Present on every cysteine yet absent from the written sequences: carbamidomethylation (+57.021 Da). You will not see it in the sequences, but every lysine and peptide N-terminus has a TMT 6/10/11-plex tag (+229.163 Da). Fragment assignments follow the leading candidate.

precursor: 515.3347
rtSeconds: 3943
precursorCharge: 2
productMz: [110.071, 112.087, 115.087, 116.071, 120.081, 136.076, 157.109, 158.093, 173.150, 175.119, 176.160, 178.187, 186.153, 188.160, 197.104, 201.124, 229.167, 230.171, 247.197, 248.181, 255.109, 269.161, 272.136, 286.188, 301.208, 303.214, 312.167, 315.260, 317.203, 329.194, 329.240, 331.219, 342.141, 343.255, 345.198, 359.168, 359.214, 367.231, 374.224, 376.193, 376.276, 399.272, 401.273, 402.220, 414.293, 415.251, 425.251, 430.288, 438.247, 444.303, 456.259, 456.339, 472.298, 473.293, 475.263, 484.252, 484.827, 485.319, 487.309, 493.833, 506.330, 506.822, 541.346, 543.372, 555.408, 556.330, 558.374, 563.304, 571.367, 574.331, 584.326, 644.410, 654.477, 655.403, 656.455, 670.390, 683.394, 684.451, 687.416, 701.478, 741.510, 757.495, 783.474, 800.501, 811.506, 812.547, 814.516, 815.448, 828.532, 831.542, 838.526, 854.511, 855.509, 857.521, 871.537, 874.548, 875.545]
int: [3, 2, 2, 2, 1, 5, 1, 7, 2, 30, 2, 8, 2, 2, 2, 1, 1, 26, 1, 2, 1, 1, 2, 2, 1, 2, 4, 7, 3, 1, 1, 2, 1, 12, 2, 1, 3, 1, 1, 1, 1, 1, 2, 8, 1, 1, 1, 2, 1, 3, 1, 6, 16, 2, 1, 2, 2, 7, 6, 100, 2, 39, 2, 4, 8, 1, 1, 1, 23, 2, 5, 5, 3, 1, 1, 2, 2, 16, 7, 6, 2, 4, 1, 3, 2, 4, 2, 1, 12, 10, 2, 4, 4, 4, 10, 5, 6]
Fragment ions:
| m/z | ion |
|---|---|
| 112.087 | imm R-NH3 |
| 157.109 | y1-H2O |
| 158.093 | y1-NH3 |
| 175.119 | y1 |
| 230.171 | cleaved tag |
| 272.136 | y2-NH3 |
| 315.260 | a1 |
| 343.255 | b1 |
| 359.168 | y3-NH3 |
| 376.193 | y3 |
| 456.339 | b2 |
| 475.263 | y4 |
| 506.330 | precursor-H2O++ |
| 506.822 | precursor-NH3++ |
| 555.408 | b3 |
| 574.331 | y5 |
| 654.477 | b4 |
| 670.390 | y6-NH3 |
| 687.416 | y6 |
| 741.510 | b5 |
| 838.526 | b6-NH3 |
Likeliest peptide: LIVVSNR [99%]
Chemical formula: C43[13C]4H85N12[15N]O12
Calculated monoisotopic mass: 1028.6545 Da
Precursor error: +0.3 ppm
Bond coverage: 6 of 6
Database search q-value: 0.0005
Protein: Signal transducer and activator of transcription 2 (STAT2, P52630)
Position in protein: 695-701
Stretches of unproven order: none

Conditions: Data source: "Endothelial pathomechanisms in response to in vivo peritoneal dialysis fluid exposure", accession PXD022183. The sample under study is from Homo sapiens. Protease: trypsin. Setup: Q Exactive, HCD.